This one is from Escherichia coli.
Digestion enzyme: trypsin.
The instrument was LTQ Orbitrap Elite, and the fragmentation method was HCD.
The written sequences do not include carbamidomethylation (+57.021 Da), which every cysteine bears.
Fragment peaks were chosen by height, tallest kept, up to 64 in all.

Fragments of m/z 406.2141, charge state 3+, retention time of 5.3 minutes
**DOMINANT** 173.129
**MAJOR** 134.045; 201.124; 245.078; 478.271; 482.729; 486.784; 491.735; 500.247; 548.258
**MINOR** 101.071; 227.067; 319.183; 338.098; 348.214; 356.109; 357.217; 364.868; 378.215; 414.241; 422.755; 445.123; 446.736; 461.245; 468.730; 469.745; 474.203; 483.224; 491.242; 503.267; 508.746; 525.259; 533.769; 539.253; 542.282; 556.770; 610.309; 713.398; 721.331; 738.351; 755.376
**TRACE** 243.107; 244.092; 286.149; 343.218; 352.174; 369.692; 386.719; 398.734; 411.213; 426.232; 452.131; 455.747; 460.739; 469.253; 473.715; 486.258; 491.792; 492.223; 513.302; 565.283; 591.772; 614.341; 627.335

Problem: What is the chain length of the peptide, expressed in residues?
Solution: A total of 10 residues.

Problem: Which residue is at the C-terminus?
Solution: Residue: aspartate (D).

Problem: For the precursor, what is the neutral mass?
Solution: 1215.620 Da, which is the difference m/z − 1.00728 multiplied by 3.

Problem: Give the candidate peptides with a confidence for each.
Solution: SLERKVNQQD - 99%

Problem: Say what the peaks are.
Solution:
101.07: imm. Q
134.05: y1
173.13: a2
201.12: b2
243.11: int(NQ)
244.09: y2-H2O
245.08: y2-NH3
286.15: int(ER)
348.21: b6-H2O(2+)
357.22: b6(2+)
414.24: b7(2+)
469.25: b4-NH3
469.75: b8-NH3(2+)
478.27: b8(2+)
486.26: b4
500.25: y8-NH3(2+)
508.75: y8(2+)
513.30: int(ERKV)
533.77: b9-NH3(2+)
542.28: b9(2+)
556.77: y9-NH3(2+)
565.28: y9(2+)
614.34: b5
713.40: b6